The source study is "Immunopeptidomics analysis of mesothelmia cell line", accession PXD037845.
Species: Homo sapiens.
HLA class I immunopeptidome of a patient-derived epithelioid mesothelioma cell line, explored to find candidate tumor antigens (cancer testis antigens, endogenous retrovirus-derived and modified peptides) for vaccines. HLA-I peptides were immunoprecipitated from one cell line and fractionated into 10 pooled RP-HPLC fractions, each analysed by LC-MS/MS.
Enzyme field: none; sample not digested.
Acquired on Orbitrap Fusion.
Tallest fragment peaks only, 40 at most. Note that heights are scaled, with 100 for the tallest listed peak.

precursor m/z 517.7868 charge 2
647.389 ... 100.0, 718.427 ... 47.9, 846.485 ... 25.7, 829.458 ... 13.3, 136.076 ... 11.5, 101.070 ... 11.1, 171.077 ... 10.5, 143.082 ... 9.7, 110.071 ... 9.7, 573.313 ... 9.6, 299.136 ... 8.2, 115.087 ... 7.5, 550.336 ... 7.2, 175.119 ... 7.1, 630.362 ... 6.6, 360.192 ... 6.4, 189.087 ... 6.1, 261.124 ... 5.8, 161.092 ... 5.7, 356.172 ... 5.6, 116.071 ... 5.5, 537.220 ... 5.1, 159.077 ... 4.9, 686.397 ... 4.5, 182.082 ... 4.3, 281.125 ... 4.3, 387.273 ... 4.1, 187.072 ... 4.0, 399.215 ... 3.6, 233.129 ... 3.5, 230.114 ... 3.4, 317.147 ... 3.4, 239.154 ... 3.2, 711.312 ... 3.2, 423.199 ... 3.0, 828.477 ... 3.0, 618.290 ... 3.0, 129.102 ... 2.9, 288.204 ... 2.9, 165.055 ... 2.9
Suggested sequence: STQAPYVLR (confidence 0.99)
Modified residues: none; Intensity explained: 74%; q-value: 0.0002; Neutral mass: 1033.559 Da; Residues the ladder does not order: S1-T2
Ion assignments: 647.389 = y5 | 718.427 = y6 | 846.485 = y7 | 829.458 = y7-NH3 | 136.076 = imm. Y | 101.070 = imm. Q | 171.077 = b2-H2O | 299.136 = b3-H2O | 550.336 = y4 | 175.119 = y1 | 630.362 = y5-NH3 | 360.192 = int PYV | 189.087 = b2 | 261.124 = int PY | 161.092 = a2 | 387.273 = y3 | 233.129 = int PY-CO | 230.114 = int TQ | 317.147 = b3 | 288.204 = y2